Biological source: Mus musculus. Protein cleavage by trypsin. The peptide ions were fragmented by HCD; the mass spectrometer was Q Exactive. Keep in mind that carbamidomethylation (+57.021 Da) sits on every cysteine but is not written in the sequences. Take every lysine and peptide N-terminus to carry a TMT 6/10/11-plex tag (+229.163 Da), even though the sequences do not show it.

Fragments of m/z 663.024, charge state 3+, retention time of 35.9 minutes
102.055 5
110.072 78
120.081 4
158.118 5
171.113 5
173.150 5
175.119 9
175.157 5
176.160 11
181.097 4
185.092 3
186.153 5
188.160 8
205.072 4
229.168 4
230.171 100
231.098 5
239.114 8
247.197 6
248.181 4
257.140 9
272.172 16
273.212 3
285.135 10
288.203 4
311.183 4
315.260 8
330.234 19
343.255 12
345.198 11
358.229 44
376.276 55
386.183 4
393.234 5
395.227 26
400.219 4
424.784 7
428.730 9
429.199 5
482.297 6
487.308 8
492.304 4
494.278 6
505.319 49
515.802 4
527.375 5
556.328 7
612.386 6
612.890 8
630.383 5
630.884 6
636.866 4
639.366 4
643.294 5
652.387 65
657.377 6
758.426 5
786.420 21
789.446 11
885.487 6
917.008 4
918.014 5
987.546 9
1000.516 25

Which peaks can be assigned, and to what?
imm(E) 102.055, imm(H) 110.072, imm(F) 120.081, whole tag 230.171, int(TE) 231.098, int(TH) 239.114, int(HF-CO) 257.140, int(HF) 285.135, a1+ 330.234, b1+ 358.229, y1+ 376.276, int(THF) 386.183, y4++ 395.227, int(PTTE) 429.199, y2-H2O+ 487.308, y6++ 494.278, y2+ 505.319, b3+ 556.328, b4-H2O+ 639.366, int(PTTEVD) 643.294, y3+ 652.387, b4+ 657.377, a5+ 758.426, b5+ 786.420, y4+ 789.446, b6+ 885.487, y6+ 987.546, b7+ 1000.516

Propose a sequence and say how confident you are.
QPTTEVDPTHFEK, 99%

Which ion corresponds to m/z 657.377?
It is b4+ at m/z 657.377: the first 4 residues (QPTT), charge 1+.

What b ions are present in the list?
b1, b3, b4, b5, b6 and b7.

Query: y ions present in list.
y1, y2, y3, y4 and y6.

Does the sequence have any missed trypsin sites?
Zero missed sites.